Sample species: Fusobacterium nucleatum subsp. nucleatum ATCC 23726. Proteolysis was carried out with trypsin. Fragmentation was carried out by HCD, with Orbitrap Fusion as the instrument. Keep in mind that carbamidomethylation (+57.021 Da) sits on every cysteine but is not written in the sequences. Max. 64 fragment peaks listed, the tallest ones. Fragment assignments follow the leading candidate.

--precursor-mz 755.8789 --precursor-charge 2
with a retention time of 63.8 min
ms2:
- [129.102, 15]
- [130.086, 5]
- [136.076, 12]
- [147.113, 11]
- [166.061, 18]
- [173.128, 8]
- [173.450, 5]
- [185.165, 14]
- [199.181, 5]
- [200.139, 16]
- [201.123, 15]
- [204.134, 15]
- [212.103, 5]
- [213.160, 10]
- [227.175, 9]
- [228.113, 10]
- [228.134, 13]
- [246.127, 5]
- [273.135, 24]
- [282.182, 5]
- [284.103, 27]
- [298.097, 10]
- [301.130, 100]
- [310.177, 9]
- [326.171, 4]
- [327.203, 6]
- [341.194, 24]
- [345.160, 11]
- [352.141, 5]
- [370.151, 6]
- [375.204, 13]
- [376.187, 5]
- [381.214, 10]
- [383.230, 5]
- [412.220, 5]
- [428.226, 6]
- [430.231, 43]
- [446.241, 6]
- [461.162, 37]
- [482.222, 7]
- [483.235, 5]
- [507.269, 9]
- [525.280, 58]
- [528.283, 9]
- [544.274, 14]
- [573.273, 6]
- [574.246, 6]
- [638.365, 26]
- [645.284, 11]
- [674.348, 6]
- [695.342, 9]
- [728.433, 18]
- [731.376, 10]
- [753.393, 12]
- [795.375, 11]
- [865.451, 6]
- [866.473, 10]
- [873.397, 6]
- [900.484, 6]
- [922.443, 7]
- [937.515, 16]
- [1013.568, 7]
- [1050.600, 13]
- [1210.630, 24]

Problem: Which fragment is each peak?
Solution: 129.102 -> y(1)-H2O, 130.086 -> y(1)-NH3, 136.076 -> immonium Y, 147.113 -> y(1), 204.134 -> y(2), 273.135 -> a(2), 298.097 -> int. HC, 301.130 -> b(2), 326.171 -> int. DLP, 341.194 -> y(3), 345.160 -> int. CLA, 428.226 -> y(4), 461.162 -> b(3), 482.222 -> int. HCLA, 507.269 -> y(5)-H2O, 525.280 -> y(5), 574.246 -> b(4), 638.365 -> y(6), 645.284 -> b(5), 674.348 -> y(12)++, 753.393 -> y(7), 866.473 -> y(8), 873.397 -> b(7), 937.515 -> y(9), 1050.600 -> y(10), 1210.630 -> y(11)

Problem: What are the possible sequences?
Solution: {"YHCLAIDLPSHGK": "high, 99%"}